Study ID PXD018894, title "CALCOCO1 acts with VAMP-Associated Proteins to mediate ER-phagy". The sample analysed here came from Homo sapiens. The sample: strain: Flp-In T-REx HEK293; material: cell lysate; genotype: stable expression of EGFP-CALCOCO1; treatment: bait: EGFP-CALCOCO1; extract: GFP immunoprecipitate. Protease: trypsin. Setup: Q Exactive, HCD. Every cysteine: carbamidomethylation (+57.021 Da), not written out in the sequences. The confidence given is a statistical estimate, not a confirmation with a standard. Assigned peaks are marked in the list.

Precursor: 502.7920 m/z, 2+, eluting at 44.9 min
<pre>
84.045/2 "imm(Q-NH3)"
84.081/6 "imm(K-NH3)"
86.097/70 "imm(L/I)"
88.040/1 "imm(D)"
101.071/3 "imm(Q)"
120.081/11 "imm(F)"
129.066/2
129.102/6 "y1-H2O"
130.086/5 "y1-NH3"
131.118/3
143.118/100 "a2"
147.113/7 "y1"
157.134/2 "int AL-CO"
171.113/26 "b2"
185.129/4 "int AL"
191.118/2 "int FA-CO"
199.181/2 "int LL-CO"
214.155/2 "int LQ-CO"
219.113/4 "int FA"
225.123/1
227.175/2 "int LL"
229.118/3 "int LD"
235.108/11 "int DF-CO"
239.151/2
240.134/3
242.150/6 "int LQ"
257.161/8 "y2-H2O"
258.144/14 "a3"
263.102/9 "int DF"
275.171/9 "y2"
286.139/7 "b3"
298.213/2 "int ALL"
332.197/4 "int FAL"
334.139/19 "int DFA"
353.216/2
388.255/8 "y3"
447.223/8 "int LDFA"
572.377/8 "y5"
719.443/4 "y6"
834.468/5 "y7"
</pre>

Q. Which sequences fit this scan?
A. {"GLDFALLQK": "99%"}